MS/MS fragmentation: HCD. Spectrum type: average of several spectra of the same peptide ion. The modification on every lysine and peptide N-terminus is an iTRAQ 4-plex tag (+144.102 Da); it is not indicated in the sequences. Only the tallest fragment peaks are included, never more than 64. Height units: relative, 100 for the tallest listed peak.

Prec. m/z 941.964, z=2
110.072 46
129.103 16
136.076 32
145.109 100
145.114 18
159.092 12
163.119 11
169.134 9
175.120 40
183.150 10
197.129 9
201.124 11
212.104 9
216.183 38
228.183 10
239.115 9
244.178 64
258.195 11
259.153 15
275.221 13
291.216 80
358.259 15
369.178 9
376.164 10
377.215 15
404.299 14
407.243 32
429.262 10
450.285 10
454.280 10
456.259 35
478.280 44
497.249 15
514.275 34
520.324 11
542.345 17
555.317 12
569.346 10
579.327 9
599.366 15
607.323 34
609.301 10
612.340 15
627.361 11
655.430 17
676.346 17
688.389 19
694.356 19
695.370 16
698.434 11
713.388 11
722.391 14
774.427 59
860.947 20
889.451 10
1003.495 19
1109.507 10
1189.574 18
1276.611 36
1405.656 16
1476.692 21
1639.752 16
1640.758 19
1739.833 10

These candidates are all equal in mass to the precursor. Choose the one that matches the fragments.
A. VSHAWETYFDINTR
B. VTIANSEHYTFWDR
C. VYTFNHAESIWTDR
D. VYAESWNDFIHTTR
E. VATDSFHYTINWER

D, i.e. VYAESWNDFIHTTR. Matched ions (b and y): 3 for A, 3 for B, 5 for C, 18 for D and 3 for E.

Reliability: confident, 99%
Explained peaks: intact tag = 145.109, b1 = 244.178, y6 = 774.427, imm H = 110.072, b3 = 478.280, y1 = 175.120, a1 = 216.183, y10 = 1276.611, y4 = 514.275, b4 = 607.323, imm Y = 136.076, b2 = 407.243, y12 = 1476.692, y8 = 1003.495, y13 M+1 = 1640.758, b5 = 694.356, y9 = 1189.574, b5-H2O = 676.346, b5 M+1 = 695.370, y11 = 1405.656, y13 = 1639.752, y4-NH3 = 497.249, y3 = 377.215, imm W = 159.092, y5 = 627.361, b8 = 1109.507, y7 = 889.451, a3 = 450.285, int. HT = 239.115, a4 = 579.327